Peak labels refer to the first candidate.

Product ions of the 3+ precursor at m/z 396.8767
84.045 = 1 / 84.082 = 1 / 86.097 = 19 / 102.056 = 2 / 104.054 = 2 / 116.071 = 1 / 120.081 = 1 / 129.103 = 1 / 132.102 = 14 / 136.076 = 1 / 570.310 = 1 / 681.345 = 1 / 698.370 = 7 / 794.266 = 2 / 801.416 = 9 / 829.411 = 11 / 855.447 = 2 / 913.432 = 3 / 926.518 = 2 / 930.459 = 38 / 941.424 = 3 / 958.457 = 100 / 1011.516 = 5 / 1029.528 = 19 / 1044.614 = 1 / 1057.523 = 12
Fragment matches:
132.102: y1
570.310: b4
698.370: b5
829.411: b6
958.457: b7
1057.523: b8
681.345: b5-NH3
941.424: b7-NH3
801.416: a6
930.459: a7
1029.528: a8
84.045: E-H2O immonium
86.097: L/I immonium
102.056: E immonium
104.054: M immonium
Rank 1: RQREQMEVL
Posterior probability: 0.99
Competing matches: nothing close
Modified residues: none; Theoretical neutral mass: 1187.6081 Da; Protein: Protein FAM50B (FAM50B, Q9Y247); Protein positions: 23-31; Protein's organism: Homo sapiens; Precursor neutral mass: 1187.608 Da; Order not fixed by the main ion series: R1-E4

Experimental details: In terms of species, the sample is from Homo sapiens. The sample: material: ovarian tumor tissue; clinical group: high-grade serous ovarian carcinoma; extract: MHC class I immunoprecipitated peptides (W6/32). The peptides were not produced by a protease digestion step. Spectrometer: Q Exactive HF.